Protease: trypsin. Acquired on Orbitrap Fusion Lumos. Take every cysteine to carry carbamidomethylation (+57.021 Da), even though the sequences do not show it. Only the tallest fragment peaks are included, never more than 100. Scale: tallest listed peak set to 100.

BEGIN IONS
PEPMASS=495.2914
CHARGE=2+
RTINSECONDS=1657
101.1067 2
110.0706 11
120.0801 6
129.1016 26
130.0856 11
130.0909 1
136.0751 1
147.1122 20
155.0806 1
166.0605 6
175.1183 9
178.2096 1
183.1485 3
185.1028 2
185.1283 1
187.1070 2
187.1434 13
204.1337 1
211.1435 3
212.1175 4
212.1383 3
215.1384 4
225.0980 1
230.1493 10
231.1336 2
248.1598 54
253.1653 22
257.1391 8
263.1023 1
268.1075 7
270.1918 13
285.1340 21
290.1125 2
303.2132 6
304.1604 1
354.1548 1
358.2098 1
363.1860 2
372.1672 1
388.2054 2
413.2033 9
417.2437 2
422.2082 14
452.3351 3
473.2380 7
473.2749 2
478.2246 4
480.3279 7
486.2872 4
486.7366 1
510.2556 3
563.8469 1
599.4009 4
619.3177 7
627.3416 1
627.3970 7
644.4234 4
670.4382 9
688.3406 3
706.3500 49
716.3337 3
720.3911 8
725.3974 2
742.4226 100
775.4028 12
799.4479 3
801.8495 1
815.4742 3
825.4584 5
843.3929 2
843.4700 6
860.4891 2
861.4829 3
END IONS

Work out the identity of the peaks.
742.42 b_6; 248.16 y_2; 129.10 y_1-H2O; 253.17 b_2-NH3; 147.11 y_1; 270.19 b_2; 130.09 y_1-NH3; 230.15 y_2-H2O; 720.39 y_6; 473.24 int(PIFD); 480.33 b_4; 627.40 b_5; 843.47 b_7; 120.08 imm(F); 825.46 b_7-H2O; 599.40 a_5; 486.29 precursor-H2O^2+; 211.14 int(PI); 510.26 y_4; 183.15 int(PI-CO); 815.47 a_7; 452.34 a_4; 363.19 y_3; 231.13 y_2-NH3; 725.40 b_6-NH3; 101.11 imm(K); 263.10 int(FD); 358.21 int(PIF)

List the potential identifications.
#1 IRPIFDTK (prob. 0.99)

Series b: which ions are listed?
b2, b4, b5, b6 and b7.